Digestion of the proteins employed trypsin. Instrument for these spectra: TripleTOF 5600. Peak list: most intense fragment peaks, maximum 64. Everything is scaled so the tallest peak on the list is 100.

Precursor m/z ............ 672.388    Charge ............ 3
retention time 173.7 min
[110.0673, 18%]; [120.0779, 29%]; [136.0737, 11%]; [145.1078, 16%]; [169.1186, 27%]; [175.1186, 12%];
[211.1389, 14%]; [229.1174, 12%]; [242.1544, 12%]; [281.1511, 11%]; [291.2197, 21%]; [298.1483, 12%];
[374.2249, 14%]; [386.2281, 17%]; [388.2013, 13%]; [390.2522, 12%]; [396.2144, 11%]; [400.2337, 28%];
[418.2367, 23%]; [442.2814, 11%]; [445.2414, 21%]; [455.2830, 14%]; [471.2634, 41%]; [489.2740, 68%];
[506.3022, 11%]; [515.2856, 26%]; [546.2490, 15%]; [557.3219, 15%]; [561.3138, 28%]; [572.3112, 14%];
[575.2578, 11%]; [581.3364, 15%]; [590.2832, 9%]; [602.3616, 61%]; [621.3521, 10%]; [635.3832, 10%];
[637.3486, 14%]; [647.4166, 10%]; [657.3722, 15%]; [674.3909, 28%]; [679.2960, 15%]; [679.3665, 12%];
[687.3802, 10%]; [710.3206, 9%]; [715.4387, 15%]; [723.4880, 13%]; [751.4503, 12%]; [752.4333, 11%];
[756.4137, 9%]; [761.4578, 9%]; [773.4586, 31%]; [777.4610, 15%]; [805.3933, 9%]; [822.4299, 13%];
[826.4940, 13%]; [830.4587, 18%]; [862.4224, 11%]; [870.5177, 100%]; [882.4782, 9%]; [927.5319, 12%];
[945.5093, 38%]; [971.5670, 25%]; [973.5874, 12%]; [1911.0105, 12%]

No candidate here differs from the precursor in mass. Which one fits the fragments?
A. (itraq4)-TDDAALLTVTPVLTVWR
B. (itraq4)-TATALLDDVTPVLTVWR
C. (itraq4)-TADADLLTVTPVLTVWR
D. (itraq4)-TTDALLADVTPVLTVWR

Answer: B
The number of matched b and y ions is 7 for A, 12 for B, 7 for C and 9 for D.

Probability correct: 0.99
What each peak is: 175.1186 y1 | 561.3138 y4 | 674.3909 y5 | 773.4586 y6 | 870.5177 y7 | 971.5670 y8 | 418.2367 b3 | 489.2740 b4 | 602.3616 b5 | 715.4387 b6 | 830.4587 b7 | 945.5093 b8 | 657.3722 y5-NH3 | 400.2337 b3-H2O | 471.2634 b4-H2O | 390.2522 a3 | 229.1174 int LD | 145.1078 intact tag